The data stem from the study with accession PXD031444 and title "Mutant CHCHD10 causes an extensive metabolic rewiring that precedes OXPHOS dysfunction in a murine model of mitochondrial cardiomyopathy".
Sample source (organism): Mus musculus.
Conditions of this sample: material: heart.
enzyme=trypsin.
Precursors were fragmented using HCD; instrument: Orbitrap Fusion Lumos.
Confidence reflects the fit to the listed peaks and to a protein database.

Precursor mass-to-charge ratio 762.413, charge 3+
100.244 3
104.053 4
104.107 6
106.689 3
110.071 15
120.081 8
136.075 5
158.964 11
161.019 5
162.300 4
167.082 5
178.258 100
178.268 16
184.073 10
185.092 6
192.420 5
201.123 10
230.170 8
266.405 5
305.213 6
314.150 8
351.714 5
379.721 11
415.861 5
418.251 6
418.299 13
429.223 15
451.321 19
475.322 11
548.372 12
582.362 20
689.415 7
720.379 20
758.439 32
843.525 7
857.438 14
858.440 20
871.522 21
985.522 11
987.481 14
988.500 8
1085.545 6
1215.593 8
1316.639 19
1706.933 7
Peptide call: [TMTpro]-IGPEGLVTEVEHGGFLGNR
Conf.: very likely
Competing matches: n/a
Elemental formula: C95[13C]7H162N26[15N]2O31; Monoisotopic mass: 2284.2136 Da; Matched intensity: 30%; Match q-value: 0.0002; Protein: Pyruvate kinase PKLR (Pklr, P53657); Location: 231-249; Measured neutral mass: 2284.217 Da; Order taken from the database: P3-G5, V7-E9, V10-E11, G13-R19
Peak identities:
y(7)+ 720.379
y(8)+ 857.438
y(8)++ 429.223
y(10)+ 1085.545
b(1)+ 418.299
b(2)+ 475.322
b(5)+ 758.439
b(6)+ 871.522
a(6)+ 843.525
H immonium 110.071
F immonium 120.081
tag ion 305.213